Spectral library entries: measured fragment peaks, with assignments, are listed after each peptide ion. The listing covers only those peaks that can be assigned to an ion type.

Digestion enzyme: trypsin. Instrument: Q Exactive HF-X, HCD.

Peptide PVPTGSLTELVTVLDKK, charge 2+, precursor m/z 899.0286
[
129.104; 0.08 = y1-H2O
147.115; 0.07 = y1
169.136; 0.23 = a2
171.115; 0.05 = int(PT-CO)
197.131; 0.18 = b2
199.111; 0.05 = int(PT)
215.143; 0.11 = int(LT)
243.138; 0.09 = int(EL)
275.211; 0.11 = y2
326.177; 0.07 = int(LTE-H2O)
343.166; 0.04 = int(PTGS)
344.187; 0.05 = int(LTE)
390.240; 0.05 = y3
456.251; 0.05 = int(PTGSL)
457.273; 0.05 = int(LTEL)
503.331; 0.05 = y4
539.287; 0.04 = b6
701.920; 0.05 = y13++
703.449; 0.08 = y6
752.451; 0.04 = y14++
791.969; 0.10 = y15-H2O++
800.973; 1.00 = y15++
802.511; 0.05 = y7
915.606; 0.03 = y8
1044.643; 0.05 = y9
1145.695; 0.09 = y10
1258.781; 0.04 = y11
1402.839; 0.06 = y13
1503.897; 0.04 = y14
1600.946; 0.11 = y15
]
Confidence: good, 90%